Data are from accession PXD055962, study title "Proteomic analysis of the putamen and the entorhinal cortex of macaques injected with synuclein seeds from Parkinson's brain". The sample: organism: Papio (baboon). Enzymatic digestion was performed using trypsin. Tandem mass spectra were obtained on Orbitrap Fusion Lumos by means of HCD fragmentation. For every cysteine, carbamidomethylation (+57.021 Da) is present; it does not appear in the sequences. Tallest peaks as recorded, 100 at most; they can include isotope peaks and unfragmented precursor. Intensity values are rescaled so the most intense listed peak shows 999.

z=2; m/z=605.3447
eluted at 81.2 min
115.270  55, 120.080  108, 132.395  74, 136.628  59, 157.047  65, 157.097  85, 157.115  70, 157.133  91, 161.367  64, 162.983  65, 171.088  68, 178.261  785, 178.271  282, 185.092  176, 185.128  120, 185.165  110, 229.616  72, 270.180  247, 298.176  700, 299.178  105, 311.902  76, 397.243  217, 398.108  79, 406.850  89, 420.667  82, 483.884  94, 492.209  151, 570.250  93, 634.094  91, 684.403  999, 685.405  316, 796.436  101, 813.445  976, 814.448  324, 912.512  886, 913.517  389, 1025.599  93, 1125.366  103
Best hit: (+42.01)-AALVEPLGLER
Probability: 0.90
Alternatives: none found
Chemical formula: C54H92N14O17
Monoisotopic mass: 1208.6765 Da
Source protein: Protein lin-7 homolog B (LIN7B, A0A0A0MXE5)
Order not shown by the fragments: A1-A2, P6-R11
Fragment annotation:
684.403  y6
813.445  y7
912.512  y8
298.176  b3
913.517  y8 isotope
814.448  y7 isotope
685.405  y6 isotope
270.180  a3
397.243  b4
185.092  b2
185.128  internal AL
299.178  b3 isotope
1025.599  y9
157.133  internal AL-CO
157.097  a2